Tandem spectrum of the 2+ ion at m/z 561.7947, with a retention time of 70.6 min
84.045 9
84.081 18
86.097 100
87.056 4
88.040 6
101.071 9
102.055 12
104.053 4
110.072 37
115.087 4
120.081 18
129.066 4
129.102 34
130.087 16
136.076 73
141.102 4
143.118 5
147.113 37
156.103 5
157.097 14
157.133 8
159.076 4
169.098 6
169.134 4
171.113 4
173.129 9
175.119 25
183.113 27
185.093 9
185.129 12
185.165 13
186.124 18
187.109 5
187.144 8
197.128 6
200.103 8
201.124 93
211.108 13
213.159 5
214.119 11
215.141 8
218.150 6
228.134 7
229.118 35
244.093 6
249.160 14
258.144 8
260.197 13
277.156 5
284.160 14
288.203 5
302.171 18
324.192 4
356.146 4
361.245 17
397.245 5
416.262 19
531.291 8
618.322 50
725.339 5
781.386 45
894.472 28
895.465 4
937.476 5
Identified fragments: {"175.119": "y1+", "288.203": "y2+", "416.262": "y3+", "531.291": "y4+", "618.322": "y5+", "781.386": "y6+", "894.472": "y7+", "229.118": "b2+", "211.108": "b2-H2O+", "324.192": "b3-H2O+", "102.055": "a1+", "201.124": "a2+", "185.165": "internal VL-CO", "213.159": "internal VL", "244.093": "internal DQ", "249.160": "internal LY-CO", "277.156": "internal LY", "84.045": "imm. E-H2O", "86.097": "imm. L/I", "88.040": "imm. D", "101.071": "imm. Q", "136.076": "imm. Y"}
Interpretation: EVLYSDQLR
Reliability: high
Other possibilities: none
Formula: C49H79N13O17 | Precursor error: +2.8 ppm | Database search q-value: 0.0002 | Protein: Insulin-degrading enzyme (CELE_F44E7.4, O16249) | Location: 1026-1034 | Species: Caenorhabditis elegans

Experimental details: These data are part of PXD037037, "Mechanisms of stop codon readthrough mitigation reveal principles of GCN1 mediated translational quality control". The study covers Caenorhabditis elegans and Homo sapiens. Digestion: trypsin. The peptide ions were fragmented by HCD; the mass spectrometer was Q Exactive HF.